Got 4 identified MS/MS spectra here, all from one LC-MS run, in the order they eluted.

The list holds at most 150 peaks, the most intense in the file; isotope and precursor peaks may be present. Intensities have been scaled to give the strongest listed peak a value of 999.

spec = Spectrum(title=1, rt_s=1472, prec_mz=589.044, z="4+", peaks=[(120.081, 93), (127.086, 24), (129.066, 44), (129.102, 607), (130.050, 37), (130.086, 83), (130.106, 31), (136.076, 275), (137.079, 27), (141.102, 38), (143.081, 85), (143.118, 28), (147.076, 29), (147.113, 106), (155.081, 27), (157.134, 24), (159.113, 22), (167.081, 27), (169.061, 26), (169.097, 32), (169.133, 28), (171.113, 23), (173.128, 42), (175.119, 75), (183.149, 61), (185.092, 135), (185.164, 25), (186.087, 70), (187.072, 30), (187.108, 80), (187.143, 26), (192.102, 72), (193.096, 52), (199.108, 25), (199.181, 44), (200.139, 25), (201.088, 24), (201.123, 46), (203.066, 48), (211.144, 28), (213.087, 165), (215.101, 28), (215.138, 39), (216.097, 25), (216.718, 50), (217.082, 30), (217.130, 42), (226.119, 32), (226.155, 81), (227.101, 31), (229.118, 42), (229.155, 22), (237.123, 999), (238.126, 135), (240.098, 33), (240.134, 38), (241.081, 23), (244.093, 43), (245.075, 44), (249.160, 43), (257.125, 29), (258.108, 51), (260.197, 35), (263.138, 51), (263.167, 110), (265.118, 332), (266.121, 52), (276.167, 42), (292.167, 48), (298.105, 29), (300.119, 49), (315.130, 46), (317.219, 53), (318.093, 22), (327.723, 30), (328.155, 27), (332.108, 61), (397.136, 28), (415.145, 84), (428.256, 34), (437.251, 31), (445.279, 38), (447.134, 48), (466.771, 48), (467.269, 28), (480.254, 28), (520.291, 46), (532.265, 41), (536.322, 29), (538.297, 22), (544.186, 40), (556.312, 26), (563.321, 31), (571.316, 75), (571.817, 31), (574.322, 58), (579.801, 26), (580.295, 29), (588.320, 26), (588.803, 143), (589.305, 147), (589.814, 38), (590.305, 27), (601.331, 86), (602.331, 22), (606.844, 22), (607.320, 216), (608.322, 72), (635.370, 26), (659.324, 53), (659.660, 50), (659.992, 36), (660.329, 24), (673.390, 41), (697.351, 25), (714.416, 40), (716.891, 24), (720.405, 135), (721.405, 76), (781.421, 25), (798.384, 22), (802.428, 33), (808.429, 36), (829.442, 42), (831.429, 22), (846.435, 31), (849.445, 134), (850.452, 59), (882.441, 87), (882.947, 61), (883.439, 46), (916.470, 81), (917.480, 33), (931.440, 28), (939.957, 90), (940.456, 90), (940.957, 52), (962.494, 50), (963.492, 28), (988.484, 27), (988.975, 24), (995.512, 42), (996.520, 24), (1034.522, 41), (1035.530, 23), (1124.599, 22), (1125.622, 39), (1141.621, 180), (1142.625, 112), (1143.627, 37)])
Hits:
#1 TYLPDSDEYKPKNEVEQGIK	confident, 99%
Matched intensity: 49%
Explained peaks: 147.113 is y1; 260.197 is y2; 317.219 is y3; 159.113 is y3^2; 445.279 is y4; 574.322 is y5; 673.390 is y6; 802.428 is y7; 916.470 is y8; 1141.621 is y10; 571.316 is y10^2; 635.370 is y11^2; 716.891 is y12^2; 781.421 is y13^2; 882.441 is y15^2; 939.957 is y16^2; 988.484 is y17^2; 659.324 is y17^3; 265.118 is b2; 129.102 is y1-18; 130.086 is y1-17; 428.256 is y4-17; 556.312 is y5-18; 1124.599 is y10-17; 931.440 is y16-17^2; 237.123 is a2; 300.119 is int(PDS); 315.130 is int(EQG); 318.093 is int(DSD); 332.108 is int(SDE); 415.145 is int(PDSD); 447.134 is int(DSDE); 544.186 is int(PDSDE); 697.351 is int(PKNEVE); 136.076 is immonium Y; 130.106 is y1-18 M+1; 137.079 is immonium Y M+1; 238.126 is a2 M+1; 266.121 is b2 M+1; 571.817 is y10^2 M+1; 659.660 is y17^3 M+1; 659.992 is y17^3 M+2; 660.329 is y17^3 M+3; 882.947 is y15^2 M+1; 917.480 is y8 M+1; 940.456 is y16^2 M+1; 940.957 is y16^2 M+2; 1142.625 is y10 M+1; 1143.627 is y10 M+2

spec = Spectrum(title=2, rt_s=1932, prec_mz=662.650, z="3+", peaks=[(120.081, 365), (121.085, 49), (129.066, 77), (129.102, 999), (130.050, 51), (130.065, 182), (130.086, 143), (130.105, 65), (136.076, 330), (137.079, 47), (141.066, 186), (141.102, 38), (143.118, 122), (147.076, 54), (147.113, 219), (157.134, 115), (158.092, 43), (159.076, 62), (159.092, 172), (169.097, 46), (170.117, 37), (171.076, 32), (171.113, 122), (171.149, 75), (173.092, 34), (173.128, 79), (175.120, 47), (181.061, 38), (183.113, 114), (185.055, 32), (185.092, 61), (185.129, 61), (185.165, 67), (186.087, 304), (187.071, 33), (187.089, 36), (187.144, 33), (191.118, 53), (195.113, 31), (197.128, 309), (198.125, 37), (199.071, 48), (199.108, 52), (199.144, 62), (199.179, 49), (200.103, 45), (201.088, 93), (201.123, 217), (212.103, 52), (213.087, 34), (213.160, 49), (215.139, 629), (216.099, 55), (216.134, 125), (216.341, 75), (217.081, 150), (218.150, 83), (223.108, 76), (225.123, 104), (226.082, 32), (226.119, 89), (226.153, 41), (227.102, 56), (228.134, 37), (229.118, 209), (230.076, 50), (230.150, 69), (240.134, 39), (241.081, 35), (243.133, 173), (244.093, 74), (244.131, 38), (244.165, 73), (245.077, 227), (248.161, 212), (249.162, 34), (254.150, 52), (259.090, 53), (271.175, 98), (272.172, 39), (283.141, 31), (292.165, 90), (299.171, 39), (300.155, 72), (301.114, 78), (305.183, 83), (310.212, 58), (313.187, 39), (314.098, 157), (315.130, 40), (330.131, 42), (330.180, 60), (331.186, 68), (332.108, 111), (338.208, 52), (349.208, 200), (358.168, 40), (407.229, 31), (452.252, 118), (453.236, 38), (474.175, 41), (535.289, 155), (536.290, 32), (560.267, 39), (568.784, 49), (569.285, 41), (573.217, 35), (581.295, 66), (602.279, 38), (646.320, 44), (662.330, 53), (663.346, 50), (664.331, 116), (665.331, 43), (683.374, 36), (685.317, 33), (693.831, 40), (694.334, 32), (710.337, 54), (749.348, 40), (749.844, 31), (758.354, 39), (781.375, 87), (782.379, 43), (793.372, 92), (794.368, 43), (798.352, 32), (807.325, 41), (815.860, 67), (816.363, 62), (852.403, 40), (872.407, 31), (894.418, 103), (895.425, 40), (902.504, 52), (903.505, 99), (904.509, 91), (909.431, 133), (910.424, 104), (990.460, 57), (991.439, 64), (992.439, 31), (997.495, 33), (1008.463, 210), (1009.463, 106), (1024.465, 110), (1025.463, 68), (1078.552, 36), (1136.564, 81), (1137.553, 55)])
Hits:
#1 ELIDESYKNTEEWTTK	confident, 99%
Matched intensity: 41%
Explained peaks: 147.113 is y1; 248.161 is y2; 349.208 is y3; 535.289 is y4; 664.331 is y5; 793.372 is y6; 894.418 is y7; 1008.463 is y8; 1136.564 is y9; 568.784 is y9^2; 693.831 is y11^2; 758.354 is y12^2; 815.860 is y13^2; 872.407 is y14^2; 243.133 is b2; 129.102 is y1-18; 130.086 is y1-17; 230.150 is y2-18; 646.320 is y5-18; 990.460 is y8-18; 991.439 is y8-17; 560.267 is y9-17^2; 685.317 is y11-17^2; 749.348 is y12-18^2; 225.123 is b2-18; 338.208 is b3-18; 453.236 is b4-18; 215.139 is a2; 314.098 is int(DES-18); 332.108 is int(DES); 136.076 is immonium Y; 159.092 is immonium W; 137.079 is immonium Y M+1; 249.162 is y2 M+1; 536.290 is y4 M+1; 569.285 is y9^2 M+1; 665.331 is y5 M+1; 694.334 is y11^2 M+1; 749.844 is y12-18^2 M+1; 794.368 is y6 M+1; 816.363 is y13^2 M+1; 895.425 is y7 M+1; 992.439 is y8-17 M+1; 1009.463 is y8 M+1

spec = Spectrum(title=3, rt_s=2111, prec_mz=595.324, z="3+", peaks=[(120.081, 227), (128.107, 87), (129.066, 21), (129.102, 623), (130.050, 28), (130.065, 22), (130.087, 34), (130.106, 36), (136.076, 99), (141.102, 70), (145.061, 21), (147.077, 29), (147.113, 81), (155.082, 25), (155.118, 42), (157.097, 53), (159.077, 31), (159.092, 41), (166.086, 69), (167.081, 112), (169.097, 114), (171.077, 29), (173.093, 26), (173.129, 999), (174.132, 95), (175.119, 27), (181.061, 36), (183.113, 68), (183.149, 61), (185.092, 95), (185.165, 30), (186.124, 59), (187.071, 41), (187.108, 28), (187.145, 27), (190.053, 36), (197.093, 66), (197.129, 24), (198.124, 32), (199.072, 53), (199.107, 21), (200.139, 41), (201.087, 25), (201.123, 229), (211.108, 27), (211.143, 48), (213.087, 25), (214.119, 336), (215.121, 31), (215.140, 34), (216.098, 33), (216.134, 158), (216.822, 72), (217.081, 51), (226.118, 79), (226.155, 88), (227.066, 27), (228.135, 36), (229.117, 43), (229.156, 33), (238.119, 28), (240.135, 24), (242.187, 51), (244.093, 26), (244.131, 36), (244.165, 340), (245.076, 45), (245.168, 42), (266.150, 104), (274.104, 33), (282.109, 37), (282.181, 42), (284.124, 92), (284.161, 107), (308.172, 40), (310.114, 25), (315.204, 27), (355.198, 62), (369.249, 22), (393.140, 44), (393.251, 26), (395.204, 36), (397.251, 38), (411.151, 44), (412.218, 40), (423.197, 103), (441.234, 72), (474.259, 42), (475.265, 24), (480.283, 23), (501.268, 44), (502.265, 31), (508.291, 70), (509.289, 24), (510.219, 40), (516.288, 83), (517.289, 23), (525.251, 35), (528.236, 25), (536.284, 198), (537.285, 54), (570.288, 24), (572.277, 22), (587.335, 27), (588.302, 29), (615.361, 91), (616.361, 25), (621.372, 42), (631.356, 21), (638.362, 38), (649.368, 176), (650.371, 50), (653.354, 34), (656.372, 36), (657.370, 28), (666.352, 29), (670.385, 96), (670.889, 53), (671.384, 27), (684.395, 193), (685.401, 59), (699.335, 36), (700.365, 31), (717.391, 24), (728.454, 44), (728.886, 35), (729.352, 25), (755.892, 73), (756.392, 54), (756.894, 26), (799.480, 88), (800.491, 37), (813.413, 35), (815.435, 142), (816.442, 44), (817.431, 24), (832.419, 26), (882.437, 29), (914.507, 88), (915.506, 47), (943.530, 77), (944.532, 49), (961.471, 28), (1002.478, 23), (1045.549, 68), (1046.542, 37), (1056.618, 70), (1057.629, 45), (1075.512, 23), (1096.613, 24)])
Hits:
#1 TVEDPSVLKMPLTEPK	confident, 99%
Matched intensity: 40%
Explained peaks: 147.113 is y1; 244.165 is y2; 187.108 is y3^2; 474.259 is y4; 587.335 is y5; 684.395 is y6; 815.435 is y7; 943.530 is y8; 1056.618 is y9; 670.385 is y12^2; 201.123 is b2; 129.102 is y1-18; 130.087 is y1-17; 226.155 is y2-18; 355.198 is y3-18; 229.117 is y4-17^2; 183.113 is b2-18; 173.129 is a2; 266.150 is int(PSV-18); 284.161 is int(PSV); 441.234 is int(PLTE); 174.132 is a2 M+1; 245.168 is y2 M+1; 475.265 is y4 M+1; 670.889 is y12^2 M+1; 685.401 is y6 M+1; 816.442 is y7 M+1; 944.532 is y8 M+1; 1057.629 is y9 M+1

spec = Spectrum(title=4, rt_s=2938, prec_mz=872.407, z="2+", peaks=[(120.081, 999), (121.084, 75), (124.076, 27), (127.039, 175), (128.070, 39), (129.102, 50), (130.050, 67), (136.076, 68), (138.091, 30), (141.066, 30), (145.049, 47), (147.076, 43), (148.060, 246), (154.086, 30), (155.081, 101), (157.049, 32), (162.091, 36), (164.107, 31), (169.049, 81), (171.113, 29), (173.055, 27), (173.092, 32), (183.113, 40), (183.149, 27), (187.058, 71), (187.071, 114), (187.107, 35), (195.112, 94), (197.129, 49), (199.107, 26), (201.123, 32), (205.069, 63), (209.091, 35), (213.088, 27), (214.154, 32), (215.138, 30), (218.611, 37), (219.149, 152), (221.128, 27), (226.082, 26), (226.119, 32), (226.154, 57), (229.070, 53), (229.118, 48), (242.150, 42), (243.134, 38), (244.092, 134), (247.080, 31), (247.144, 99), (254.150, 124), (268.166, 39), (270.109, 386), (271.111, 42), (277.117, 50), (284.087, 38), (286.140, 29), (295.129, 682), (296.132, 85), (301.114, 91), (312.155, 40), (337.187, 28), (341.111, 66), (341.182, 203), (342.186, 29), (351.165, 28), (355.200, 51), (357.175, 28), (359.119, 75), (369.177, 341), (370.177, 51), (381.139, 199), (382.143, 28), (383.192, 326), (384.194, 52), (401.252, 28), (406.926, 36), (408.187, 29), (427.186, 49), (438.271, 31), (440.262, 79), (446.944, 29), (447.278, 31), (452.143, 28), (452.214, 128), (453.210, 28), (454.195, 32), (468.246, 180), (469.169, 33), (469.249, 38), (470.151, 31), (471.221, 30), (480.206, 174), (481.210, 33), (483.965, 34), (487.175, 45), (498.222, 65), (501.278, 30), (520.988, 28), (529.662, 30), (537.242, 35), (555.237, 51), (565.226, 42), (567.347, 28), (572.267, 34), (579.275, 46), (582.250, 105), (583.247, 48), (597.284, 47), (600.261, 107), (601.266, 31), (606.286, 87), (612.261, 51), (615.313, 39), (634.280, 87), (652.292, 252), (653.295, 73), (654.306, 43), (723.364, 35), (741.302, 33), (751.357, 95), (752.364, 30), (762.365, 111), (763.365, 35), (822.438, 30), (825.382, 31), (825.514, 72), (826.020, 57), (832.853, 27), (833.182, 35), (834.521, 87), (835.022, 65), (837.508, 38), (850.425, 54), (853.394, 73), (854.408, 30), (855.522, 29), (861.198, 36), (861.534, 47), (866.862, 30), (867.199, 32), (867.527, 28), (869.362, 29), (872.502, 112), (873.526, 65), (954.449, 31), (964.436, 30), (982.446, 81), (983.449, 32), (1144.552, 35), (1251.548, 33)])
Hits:
#1 GEGDQLPGVEPGDVVFE	confident, 99%
Matched intensity: 47%
Explained peaks: 148.060 is y1; 295.129 is y2; 762.365 is y7; 1144.552 is y11; 187.071 is b2; 244.092 is b3; 359.119 is b4; 487.175 is b5; 600.261 is b6; 982.446 is b10; 1251.548 is b13; 130.050 is y1-18; 277.117 is y2-18; 226.082 is b3-18; 341.111 is b4-18; 469.169 is b5-18; 470.151 is b5-17; 582.250 is b6-18; 964.436 is b10-18; 572.267 is a6; 954.449 is a10; 254.150 is int(PGV); 268.166 is int(LPG); 270.109 is int(PGD); 286.140 is int(GVE); 301.114 is int(GDQ); 357.175 is int(DQL); 369.177 is int(PGDV); 383.192 is int(PGVE); 468.246 is int(PGDVV); 615.313 is int(PGDVVF); 120.081 is immonium F; 121.084 is immonium F M+1; 271.111 is int(PGD) M+1; 296.132 is y2 M+1; 370.177 is int(PGDV) M+1; 384.194 is int(PGVE) M+1; 469.249 is int(PGDVV) M+1; 601.266 is b6 M+1; 763.365 is y7 M+1; 983.449 is b10 M+1

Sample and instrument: Sample details: organism: Alternaria alternata; material: resting conidia. Digestion was done with trypsin. Run on Q Exactive.